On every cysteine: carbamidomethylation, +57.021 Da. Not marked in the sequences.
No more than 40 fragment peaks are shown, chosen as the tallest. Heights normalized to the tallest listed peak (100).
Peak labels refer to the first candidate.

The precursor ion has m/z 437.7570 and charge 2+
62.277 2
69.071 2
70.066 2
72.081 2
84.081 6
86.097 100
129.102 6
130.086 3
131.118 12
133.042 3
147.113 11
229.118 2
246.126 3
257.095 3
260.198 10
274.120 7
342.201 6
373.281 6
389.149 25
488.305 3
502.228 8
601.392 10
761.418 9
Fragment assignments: y1 (147.113) | y2 (260.198) | y3 (373.281) | y4 (488.305) | y5 (601.392) | y6 (761.418) | b2 (274.120) | b4 (502.228) | y1-H2O (129.102) | y1-NH3 (130.086) | a2 (246.126) | int LD (229.118) | int LDI (342.201) | int CLD (389.149) | immonium K-NH3 (84.081) | immonium L/I (86.097) | immonium C(cam) (133.042)
Match: ICLDILK
Estimated confidence: secure
Close rivals: none in contention
Modified residues: only the fixed ones
Formula: C39H71N9O11S
Monoisotopic mass: 873.4994 Da
Error: +0.1 ppm
Explained intensity: 90%
Bond coverage: 6 of 6
Order not shown by the fragments: none

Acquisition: The sample analysed here came from Dreissena polymorpha. The proteins were cleaved with trypsin. Mass spectrometer used: Q Exactive HF.